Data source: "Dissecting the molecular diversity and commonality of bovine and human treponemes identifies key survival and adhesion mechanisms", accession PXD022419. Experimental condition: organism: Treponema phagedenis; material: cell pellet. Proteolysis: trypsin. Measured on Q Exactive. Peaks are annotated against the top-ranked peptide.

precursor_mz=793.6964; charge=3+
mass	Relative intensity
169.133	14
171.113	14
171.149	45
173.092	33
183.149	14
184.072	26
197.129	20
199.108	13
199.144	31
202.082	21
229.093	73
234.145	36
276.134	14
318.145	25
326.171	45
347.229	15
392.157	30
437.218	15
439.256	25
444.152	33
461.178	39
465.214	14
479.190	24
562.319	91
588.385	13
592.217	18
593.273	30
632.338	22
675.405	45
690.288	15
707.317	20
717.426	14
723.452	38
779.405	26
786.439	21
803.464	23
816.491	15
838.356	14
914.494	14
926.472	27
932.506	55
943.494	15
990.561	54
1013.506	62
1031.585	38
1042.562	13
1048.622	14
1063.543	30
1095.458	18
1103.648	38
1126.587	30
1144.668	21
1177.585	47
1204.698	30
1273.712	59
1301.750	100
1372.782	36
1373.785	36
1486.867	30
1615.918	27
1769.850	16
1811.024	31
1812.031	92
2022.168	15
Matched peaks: 229.093: b_2, 234.145: y_2, 318.145: internal PGY, 347.229: y_3, 392.157: b_3, 461.178: b_4-H2O, 465.214: internal PGYF, 479.190: b_4, 562.319: y_6, 592.217: b_5-H2O, 593.273: internal PGYFQ, 675.405: y_7, 707.317: internal PGYFQN, 786.439: y_8-NH3, 803.464: y_8, 914.494: y_9-H2O, 932.506: y_9, 1063.543: y_10, 1177.585: y_11, 1769.850: y_16
Peptide matches:
* [Carbamidomethyl]-GNYSMPGYFQNMEQIGSALSK | medium
Measured neutral mass: 2378.067 Da